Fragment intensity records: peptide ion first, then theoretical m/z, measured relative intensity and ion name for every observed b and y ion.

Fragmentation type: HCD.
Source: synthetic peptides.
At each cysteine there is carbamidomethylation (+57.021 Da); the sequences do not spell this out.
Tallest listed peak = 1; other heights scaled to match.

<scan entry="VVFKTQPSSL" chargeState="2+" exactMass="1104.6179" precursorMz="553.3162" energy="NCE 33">
<mass_to_charge>132.10 199.14 219.13 306.17 346.21 352.21 403.22 474.31 531.28 575.36 632.33 703.41 760.42 887.50 907.49 974.53 1006.56</mass_to_charge>
<h>0.28 0.71 0.51 0.05 0.06 0.03 0.68 0.05 0.07 0.07 0.06 0.36 0.22 0.07 1.00 0.03 0.11</h>
<annotation>"y1" "b2" "y2" "y3" "b3" "b6++" "y4" "b4" "y5" "b5" "y6" "b6" "y7" "b8" "y8" "b9" "y9"</annotation>
</scan>

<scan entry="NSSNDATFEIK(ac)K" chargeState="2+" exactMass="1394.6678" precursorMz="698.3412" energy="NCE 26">
<mass_to_charge>147.11 202.08 289.11 317.22 403.16 430.30 518.18 554.29 559.34 597.80 641.32 706.41 807.46 878.50 966.38 993.53 1079.46 1107.57 1194.60 1249.57 1281.63</mass_to_charge>
<h>0.33 0.81 0.12 0.70 0.06 0.40 0.15 0.05 0.44 0.11 0.10 0.72 1.00 0.70 0.03 0.64 0.04 0.78 0.89 0.04 0.05</h>
<annotation>"y1" "b2" "b3" "y2" "b4" "y3" "b5" "y9++" "y4" "y10++" "y11++" "y5" "y6" "y7" "b9" "y8" "b10" "y9" "y10" "b11" "y11"</annotation>
</scan>

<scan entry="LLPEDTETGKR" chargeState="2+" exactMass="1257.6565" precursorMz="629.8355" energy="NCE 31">
<mass_to_charge>175.12 227.18 461.28 468.23 516.75 573.29 590.33 691.37 806.40 935.44 1032.50</mass_to_charge>
<h>0.05 0.05 0.05 0.02 1.00 0.04 0.02 0.08 0.16 0.12 0.34</h>
<annotation>"y1" "b2" "y4" "y8++" "y9++" "y10++" "y5" "y6" "y7" "y8" "y9"</annotation>
</scan>

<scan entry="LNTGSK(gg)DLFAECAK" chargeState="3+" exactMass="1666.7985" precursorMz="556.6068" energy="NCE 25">
<mass_to_charge>147.11 218.15 228.13 329.18 363.17 378.18 472.25 507.22 578.26 598.29 641.81 670.32 720.84 725.33 777.86 830.40 838.41 943.48 953.44</mass_to_charge>
<h>0.12 0.05 0.37 0.07 0.19 0.11 0.07 0.31 0.92 0.10 0.12 0.24 1.00 0.93 0.46 0.13 0.15 0.11 0.15</h>
<annotation>"y1" "y2" "b2" "b3" "y6++" "y3" "b8++" "y4" "y5" "y9++" "y10++" "y11++" "y12++" "y6" "y13++" "b7" "y7" "b8" "y8"</annotation>
</scan>